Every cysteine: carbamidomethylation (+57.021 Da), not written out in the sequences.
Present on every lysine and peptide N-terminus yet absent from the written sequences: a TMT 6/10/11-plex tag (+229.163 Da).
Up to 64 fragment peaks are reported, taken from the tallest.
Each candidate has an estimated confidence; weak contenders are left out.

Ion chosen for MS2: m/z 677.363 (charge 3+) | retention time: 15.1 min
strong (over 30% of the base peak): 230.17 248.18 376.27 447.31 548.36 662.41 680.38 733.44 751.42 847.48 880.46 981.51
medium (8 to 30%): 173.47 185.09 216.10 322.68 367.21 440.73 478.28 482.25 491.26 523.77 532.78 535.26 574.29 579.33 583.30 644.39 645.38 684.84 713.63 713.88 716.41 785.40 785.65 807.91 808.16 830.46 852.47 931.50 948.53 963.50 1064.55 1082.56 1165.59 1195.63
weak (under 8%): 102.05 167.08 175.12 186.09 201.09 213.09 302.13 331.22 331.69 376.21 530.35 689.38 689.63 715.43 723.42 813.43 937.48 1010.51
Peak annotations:
880.46	b6
447.31	y2
662.41	y4
751.42	b5
376.27	y1
548.36	y3
680.38	b4
981.51	b7
733.44	y5
230.17	whole tag
847.48	y6
645.38	y4-NH3
963.50	b7-H2O
579.33	b3
830.46	y6-NH3
1064.55	b8-H2O
1082.56	b8
644.39	y4-H2O
716.41	y5-NH3
216.10	internal-TN
931.50	y7-NH3
948.53	y7
852.47	a6
1165.59	b9-H2O
478.28	b2
201.09	internal-AE
102.05	E immonium
715.43	y5-H2O
530.35	y3-H2O
186.09	internal-NA
331.22	b1
723.42	a5
302.13	internal-TAE
Leading candidate: TFTTAETTTNANTAK - 99%
Modified residues: only the fixed ones
Calculated mass: 2029.0733 Da
Cleavages seen: 14 of 14
Taxon: Chaetomium thermophilum
Order taken from the database: none

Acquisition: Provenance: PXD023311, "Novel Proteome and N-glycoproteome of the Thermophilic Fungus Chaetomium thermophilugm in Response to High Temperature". The sample material stems from Thermochaetoides thermophila. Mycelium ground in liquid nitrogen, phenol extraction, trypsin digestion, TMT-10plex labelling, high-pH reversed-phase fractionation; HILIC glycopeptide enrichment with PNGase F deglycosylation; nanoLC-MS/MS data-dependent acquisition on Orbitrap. Recorded for this sample: strain: CGMCC 3.17990; material: mycelium; medium: CCM medium; time: 3 days growth; temperature: 30, 50 and 55 °C mixed in one TMT set; fraction: 2. Digestion enzyme: trypsin. Instrument: Q Exactive Plus (fragmentation by HCD).